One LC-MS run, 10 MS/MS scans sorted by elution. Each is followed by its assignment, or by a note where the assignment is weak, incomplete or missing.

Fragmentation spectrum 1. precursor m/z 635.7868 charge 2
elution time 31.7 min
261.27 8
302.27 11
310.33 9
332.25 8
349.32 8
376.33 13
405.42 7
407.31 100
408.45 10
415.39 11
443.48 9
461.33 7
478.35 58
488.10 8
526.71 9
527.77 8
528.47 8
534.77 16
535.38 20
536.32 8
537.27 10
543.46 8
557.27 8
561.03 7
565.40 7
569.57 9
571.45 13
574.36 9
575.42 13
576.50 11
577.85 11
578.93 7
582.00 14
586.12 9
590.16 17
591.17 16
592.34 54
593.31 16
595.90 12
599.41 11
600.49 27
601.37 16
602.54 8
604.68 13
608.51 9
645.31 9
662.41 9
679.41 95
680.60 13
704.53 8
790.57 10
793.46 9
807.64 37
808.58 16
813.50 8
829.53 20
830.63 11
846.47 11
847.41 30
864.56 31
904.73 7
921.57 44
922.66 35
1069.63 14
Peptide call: NSFNQSN[Deamidated]APYK (moderate) / NSFN[Deamidated]QSNAPYK (very weak)
Peak assignments for the first candidate: 310.33 y2, 407.31 y3, 478.35 y4, 1069.63 y9, 535.38 y9^2, 349.32 b3, 793.46 b7, 864.56 b8, 461.33 y4-17, 662.41 y6-18, 904.73 y8-18, 332.25 b3-17, 574.36 b5-17, 846.47 b8-18, 847.41 b8-17, 408.45 y3 iso1

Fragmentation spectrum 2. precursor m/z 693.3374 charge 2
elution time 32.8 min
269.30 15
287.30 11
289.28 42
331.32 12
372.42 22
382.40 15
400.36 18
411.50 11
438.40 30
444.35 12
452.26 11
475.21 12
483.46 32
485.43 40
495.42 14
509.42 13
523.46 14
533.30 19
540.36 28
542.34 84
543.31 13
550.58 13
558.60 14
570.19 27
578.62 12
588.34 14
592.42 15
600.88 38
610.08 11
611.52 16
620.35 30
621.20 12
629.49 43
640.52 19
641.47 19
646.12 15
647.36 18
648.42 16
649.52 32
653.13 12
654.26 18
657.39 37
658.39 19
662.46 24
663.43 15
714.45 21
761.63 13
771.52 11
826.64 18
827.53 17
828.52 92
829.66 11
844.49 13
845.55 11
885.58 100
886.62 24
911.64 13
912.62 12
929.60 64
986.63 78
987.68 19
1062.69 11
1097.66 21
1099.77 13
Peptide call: GATGLTGND[Carbamidomethyl]GPVGGR (weak) / [Carbamidomethyl]-GATGLTGNDGPVGGR (very weak)
Peak assignments for the first candidate: 289.28 y3, 485.43 y5, 542.34 y6, 714.45 y7, 828.52 y8, 885.58 y9, 986.63 y10, 1099.77 y11, 550.58 y11^2, 629.49 y13^2, 287.30 b4, 400.36 b5, 844.49 b9, 1097.66 b12, 269.30 b4-18, 382.40 b5-18, 483.46 b6-18, 540.36 b7-18, 372.42 a5, 543.31 y6 iso1, 829.66 y8 iso1, 886.62 y9 iso1, 987.68 y10 iso1

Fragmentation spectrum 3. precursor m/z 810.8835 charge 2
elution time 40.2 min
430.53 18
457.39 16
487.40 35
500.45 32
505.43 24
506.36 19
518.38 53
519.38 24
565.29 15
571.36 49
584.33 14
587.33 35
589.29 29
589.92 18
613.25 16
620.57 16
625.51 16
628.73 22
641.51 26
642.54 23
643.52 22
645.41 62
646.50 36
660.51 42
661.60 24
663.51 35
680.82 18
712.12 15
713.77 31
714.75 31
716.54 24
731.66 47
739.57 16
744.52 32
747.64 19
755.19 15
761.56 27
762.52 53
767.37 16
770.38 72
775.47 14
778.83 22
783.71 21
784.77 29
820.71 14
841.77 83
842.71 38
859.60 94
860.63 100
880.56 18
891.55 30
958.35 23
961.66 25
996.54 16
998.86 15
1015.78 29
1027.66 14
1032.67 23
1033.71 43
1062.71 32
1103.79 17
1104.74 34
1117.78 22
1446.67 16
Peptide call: [Formyl]-LESM[Oxidation]TGVGAAAAGTGQR (moderate) / LES[Formyl]M[Oxidation]TGVGAAAAGTGQR (very weak) / LESM[Oxidation]T[Formyl]GVGAAAAGTGQR (very weak)
Peak assignments for the first candidate: 518.38 y5, 589.29 y6, 660.51 y7, 731.66 y8, 859.60 y10, 430.53 y10^2, 1015.78 y12, 505.43 b4, 663.51 b6, 762.52 b7, 961.66 b10, 1032.67 b11, 1103.79 b12, 1446.67 b16, 487.40 b4-18, 645.41 b6-18, 744.52 b7-18, 519.38 y5 iso1, 661.60 y7 iso1

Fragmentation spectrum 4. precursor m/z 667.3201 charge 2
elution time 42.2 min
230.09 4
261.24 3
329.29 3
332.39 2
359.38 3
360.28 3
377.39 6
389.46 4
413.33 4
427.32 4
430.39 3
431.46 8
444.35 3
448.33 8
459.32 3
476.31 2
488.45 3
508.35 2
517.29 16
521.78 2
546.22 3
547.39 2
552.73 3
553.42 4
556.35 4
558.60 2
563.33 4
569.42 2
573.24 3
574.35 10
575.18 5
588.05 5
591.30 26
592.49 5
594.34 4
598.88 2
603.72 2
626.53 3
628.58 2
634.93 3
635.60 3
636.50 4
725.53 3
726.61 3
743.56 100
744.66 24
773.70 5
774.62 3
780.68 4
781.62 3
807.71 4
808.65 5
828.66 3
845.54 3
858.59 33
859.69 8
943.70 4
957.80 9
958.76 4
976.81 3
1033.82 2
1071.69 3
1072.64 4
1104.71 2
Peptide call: FNN[Deamidated]VDPGTVVDR (moderate) / FN[Deamidated]NVDPGTVVDR (very weak)
Peak assignments for the first candidate: 389.46 y3, 488.45 y4, 743.56 y7, 858.59 y8, 957.80 y9, 1072.64 y10, 377.39 b3, 476.31 b4, 591.30 b5, 628.58 y6-18, 725.53 y7-18, 359.38 b3-18, 459.32 b4-17, 574.35 b5-17, 448.33 a4, 563.33 a5, 575.18 b5-17 iso1, 592.49 b5 iso1, 744.66 y7 iso1, 859.69 y8 iso1, 958.76 y9 iso1

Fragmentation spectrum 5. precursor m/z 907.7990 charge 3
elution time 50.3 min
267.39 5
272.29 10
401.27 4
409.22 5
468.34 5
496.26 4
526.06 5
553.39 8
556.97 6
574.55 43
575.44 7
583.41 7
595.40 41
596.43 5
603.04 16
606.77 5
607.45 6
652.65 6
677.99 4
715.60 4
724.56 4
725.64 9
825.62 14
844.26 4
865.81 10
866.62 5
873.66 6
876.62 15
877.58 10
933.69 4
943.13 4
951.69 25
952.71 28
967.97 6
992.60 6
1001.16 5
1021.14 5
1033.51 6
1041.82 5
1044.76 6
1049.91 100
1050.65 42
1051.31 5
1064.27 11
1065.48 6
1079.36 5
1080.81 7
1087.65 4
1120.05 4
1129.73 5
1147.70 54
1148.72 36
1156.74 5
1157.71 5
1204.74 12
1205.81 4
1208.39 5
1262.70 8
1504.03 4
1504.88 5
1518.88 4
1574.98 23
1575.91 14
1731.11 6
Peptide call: unknown

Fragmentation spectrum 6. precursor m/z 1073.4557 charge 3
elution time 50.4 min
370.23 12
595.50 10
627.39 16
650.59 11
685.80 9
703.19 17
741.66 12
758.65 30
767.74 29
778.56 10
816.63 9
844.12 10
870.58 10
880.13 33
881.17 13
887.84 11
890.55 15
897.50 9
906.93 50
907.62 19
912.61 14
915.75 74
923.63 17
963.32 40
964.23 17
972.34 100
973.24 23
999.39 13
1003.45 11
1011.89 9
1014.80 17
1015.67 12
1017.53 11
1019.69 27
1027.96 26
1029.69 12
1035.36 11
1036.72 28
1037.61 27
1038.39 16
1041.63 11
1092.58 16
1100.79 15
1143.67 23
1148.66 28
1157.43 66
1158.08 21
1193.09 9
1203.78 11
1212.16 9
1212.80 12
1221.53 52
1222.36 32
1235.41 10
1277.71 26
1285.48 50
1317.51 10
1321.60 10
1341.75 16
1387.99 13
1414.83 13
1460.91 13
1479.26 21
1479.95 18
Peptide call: ELQDQQHGEDHSEPQAIEQLQQEEEED (strong)
Formula: C130H196N38O58; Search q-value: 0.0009
Peak assignments: 1317.51 b11, 767.74 b13^2, 880.13 b15^2, 915.75 b16^2, 972.34 b17^2, 1036.72 b18^2, 1100.79 b19^2, 1157.43 b20^2, 1221.53 b21^2, 1285.48 b22^2, 1212.16 b21-18^2, 963.32 b17-18^2 or b17-17^2

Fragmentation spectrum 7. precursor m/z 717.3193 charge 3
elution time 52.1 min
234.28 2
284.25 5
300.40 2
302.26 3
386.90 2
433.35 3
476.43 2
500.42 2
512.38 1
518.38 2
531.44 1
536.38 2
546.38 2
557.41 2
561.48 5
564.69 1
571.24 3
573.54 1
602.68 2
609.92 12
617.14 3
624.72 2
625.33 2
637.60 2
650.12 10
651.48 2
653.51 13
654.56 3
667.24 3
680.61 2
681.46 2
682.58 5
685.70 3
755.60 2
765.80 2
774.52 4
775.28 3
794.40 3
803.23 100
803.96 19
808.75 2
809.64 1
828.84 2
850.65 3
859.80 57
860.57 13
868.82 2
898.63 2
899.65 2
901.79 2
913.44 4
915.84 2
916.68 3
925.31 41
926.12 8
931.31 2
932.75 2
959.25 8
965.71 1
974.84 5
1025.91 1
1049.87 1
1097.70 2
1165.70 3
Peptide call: DSVMLGEISPH[Carbamidomethyl]HDYYDSK (very weak) / DSVMLGEISPHH[Carbamidomethyl]DYYDSK (very weak) / DSVMLGEISPHHD[Carbamidomethyl]YYDSK (very weak)
Peak assignments for the first candidate: 561.48 y8^2, 609.92 y9^2, 653.51 y10^2, 774.52 y12^2, 803.23 y13^2, 859.80 y14^2, 925.31 y15^2, 650.12 y16^3, 433.35 b4, 959.25 b16^2, 284.25 b3-18

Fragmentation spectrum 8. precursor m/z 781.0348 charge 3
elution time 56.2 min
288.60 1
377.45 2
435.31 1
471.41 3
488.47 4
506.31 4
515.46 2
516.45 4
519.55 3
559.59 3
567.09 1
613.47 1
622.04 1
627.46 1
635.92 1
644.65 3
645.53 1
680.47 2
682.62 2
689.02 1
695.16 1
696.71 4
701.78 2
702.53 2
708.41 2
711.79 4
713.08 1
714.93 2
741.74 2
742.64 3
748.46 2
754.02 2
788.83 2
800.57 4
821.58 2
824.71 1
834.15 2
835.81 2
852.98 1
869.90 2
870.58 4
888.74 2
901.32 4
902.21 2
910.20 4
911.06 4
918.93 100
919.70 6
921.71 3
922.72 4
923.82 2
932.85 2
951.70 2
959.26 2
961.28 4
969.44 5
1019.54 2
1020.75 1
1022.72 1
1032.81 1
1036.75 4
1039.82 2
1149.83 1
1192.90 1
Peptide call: SSTETPPSYNQLNYNEN[Deamidated]LLR (weak) / SSTETPPSYNQLNYN[Deamidated]ENLLR (very weak) / SSTETPPSYNQLN[Deamidated]YNENLLR (very weak)
Peak assignments for the first candidate: 516.45 y4, 922.72 y7, 1036.75 y8, 696.71 y11^2, 918.93 y15^2, 969.44 y16^2, 506.31 b5, 488.47 b5-18, 644.65 b12-18^2, 923.82 y7 iso1

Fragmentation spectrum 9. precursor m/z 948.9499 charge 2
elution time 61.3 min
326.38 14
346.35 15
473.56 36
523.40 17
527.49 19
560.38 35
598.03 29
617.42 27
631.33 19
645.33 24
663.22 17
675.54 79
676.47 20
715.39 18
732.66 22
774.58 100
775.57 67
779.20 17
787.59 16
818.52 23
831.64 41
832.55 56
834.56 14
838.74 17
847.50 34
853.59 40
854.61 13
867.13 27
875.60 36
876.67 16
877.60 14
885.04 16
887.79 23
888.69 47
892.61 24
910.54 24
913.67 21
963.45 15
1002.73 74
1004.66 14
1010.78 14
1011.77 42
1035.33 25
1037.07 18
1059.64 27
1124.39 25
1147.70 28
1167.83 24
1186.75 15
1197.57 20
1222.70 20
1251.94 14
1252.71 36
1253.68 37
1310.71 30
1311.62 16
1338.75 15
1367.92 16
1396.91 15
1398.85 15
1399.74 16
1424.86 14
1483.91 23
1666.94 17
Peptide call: none found

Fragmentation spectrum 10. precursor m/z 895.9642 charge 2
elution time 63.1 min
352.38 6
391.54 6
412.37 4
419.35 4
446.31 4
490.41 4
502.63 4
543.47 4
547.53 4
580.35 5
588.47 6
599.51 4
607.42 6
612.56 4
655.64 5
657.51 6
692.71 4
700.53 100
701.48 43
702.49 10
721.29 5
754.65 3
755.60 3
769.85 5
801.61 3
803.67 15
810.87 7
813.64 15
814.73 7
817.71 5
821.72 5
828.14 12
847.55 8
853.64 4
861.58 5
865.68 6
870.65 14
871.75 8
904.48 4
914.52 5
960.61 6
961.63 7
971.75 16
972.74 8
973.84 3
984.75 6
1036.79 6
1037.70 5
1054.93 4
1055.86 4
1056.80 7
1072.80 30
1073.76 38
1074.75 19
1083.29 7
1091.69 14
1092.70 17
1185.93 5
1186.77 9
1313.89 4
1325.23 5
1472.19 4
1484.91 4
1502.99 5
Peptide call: ATFASQITTGIPIAES[Formyl]R (strong)
Formula: C78H127N21O27; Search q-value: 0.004
Peak assignments: 419.35 y3, 490.41 y4, 700.53 y6, 813.64 y7, 870.65 y8, 971.75 y9, 1072.80 y10, 1185.93 y11, 1313.89 y12, 657.51 y12^2, 1091.69 b11, 853.64 y8-17, 588.47 b6-18, 803.67 b8-17, 960.61 b10-18, 961.63 b10-17, 1073.76 b11-18, 1484.91 b15-17, 701.48 y6 iso1, 814.73 y7 iso1, 871.75 y8 iso1, 972.74 y9 iso1

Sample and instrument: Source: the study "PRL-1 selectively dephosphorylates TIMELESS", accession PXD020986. Organism: Drosophila melanogaster. Conditions of this sample: strain: S2; material: cells, immunoprecipitated gel band. Enzymatic digestion was performed using trypsin. Instrument used: LTQ Orbitrap Elite. Fragmentation used: CID. Fragment masses are of low resolution, good to about 0.5 m/z.